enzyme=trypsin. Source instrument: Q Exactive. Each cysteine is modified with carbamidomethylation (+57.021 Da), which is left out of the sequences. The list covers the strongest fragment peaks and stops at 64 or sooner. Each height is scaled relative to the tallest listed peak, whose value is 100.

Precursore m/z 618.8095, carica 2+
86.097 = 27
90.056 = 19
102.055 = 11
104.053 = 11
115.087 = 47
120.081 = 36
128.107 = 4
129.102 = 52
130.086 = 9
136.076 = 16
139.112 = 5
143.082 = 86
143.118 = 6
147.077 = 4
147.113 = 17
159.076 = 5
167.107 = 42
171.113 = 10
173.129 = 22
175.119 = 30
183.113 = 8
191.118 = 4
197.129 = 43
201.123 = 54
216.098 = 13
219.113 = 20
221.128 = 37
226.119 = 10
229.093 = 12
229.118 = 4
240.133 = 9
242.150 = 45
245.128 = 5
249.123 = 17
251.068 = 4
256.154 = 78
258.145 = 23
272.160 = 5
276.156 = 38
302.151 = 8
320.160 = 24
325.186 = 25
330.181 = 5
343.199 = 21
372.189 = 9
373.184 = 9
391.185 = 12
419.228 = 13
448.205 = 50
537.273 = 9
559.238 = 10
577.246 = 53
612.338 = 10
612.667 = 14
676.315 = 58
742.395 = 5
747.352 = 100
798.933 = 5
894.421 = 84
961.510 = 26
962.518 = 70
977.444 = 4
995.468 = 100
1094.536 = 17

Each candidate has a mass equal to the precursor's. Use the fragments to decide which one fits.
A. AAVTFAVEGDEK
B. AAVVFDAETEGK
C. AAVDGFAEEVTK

(A)
Ion types: b and y; matched: 13 for A, 5 for B and 5 for C.

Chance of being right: 0.99
Fragment annotation:
  747.352 y7
  995.468 y9
  143.082 b2
  894.421 y8
  676.315 y6
  201.123 int VT
  577.246 y5
  129.102 y1-H2O
  448.205 y4
  115.087 a2
  242.150 b3
  276.156 y2
  221.128 int TF-CO
  120.081 imm F
  325.186 b4-H2O
  320.160 int TFA
  258.145 y2-H2O
  173.129 int VT-CO
  343.199 b4
  219.113 int FA
  1094.536 y10
  249.123 int TF
  147.113 y1
  419.228 int AVTF
  391.185 y3
  102.055 imm E
  171.113 int AV
  559.238 y5-H2O
  130.086 y1-NH3
  183.113 int VT-H2O
  302.151 int TFA-H2O
  143.118 int AV-CO
  272.160 int AVT
  191.118 int FA-CO
  229.118 int VE